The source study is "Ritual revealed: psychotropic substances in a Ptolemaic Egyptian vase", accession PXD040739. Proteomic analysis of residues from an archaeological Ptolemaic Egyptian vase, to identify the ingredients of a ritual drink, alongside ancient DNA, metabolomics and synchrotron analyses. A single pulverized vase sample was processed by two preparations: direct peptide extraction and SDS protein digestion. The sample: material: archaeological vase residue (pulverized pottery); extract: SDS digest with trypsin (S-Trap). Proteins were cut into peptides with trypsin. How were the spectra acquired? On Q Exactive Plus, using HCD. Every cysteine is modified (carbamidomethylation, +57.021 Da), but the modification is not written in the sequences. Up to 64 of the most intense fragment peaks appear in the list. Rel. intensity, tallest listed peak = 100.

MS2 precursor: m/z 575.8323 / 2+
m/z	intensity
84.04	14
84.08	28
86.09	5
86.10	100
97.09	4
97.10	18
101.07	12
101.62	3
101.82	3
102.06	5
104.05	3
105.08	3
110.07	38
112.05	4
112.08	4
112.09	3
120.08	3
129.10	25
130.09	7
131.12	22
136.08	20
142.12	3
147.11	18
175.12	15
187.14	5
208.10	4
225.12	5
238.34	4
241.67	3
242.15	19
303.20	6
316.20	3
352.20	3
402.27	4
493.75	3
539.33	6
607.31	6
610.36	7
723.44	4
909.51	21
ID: LQGEIAHVK[Formyl]K
Probability: 0.90
Monoisotopic mass: 1149.6506 Da
Precursor mass error: -0.5 ppm
Matched intensity: 69%
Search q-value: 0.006
Observed mass: 1149.650 Da
Residues the ladder does not order: L1-Q2, G3-E4
Peak annotations:
- E-H2O immonium, 84.04
- K-NH3 immonium, 84.08
- L/I immonium, 86.10
- Q immonium, 101.07
- E immonium, 102.06
- H immonium, 110.07
- y1-H2O, 129.10
- y1-NH3, 130.09
- y1, 147.11
- b2-NH3, 225.12
- b2, 242.15
- y2, 303.20
- y3, 402.27
- y4, 539.33
- y5, 610.36
- y6, 723.44
- y8, 909.51